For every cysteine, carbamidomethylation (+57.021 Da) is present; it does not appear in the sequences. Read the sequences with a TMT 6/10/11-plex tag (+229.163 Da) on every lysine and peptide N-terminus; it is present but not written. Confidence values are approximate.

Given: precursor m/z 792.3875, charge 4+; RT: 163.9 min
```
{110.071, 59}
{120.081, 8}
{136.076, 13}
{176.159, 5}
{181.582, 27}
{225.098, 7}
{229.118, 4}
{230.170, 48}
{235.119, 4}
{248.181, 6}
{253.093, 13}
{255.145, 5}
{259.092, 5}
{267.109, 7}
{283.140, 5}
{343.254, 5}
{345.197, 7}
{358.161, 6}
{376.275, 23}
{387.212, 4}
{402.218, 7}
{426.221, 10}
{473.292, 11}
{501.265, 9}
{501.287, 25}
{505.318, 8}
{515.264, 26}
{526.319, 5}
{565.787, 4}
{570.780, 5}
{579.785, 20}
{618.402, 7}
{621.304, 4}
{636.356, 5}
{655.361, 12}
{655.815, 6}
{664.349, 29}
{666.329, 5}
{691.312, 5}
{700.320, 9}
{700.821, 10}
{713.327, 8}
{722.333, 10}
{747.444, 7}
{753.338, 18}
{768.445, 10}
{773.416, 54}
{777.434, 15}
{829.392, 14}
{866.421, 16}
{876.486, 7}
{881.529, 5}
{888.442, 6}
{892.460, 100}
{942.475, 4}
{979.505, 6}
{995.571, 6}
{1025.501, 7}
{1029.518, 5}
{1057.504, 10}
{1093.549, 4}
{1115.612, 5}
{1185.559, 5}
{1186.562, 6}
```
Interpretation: IS(ph)NELLNVNS(ph)VIEDIVHDPHIHNR
Chance of being right: 0.90
Mods: phosphorylation on S2 and phosphorylation on S10
Chemical formula: C128[13C]4H215N38[15N]O47P2
Calculated monoisotopic mass: 3165.5212 Da
Intensity explained: 35%
Protein: AP-2 complex subunit mu, putative (PF3D7_1218300, Q8I5M5)
Position in protein: 151-174
Neutral mass: 3165.521 Da
Fragment assignments:
110.071,imm H
773.416,y6
230.170,intact tag
753.338,b4
866.421,b5
655.361,b4-H3PO4
426.221,y3
768.445,b5-H3PO4
1025.501,y8
979.505,b6
888.442,y7
358.161,internal IED
995.571,b7-H3PO4
526.319,b3-H3PO4
343.254,b1
881.529,b6-H3PO4
1093.549,b7
387.212,y6²⁺

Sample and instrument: The sample was prepared from Plasmodium falciparum 3D7. Sample details: strain: 3D7 DiCre PP7-HA:loxP; material: schizonts (saponin-lysed parasite pellet); medium: RPMI 1640 with Albumax II in human erythrocytes; extract: SMOAC phosphopeptide enrichment, basic reversed-phase fractionation; tmt channels: vehicle (DMSO) vs rapamycin-induced PP7 disruption, 5 each; fraction: fraction 4. Proteolytic enzyme: trypsin. Data were collected with HCD fragmentation on Orbitrap Eclipse.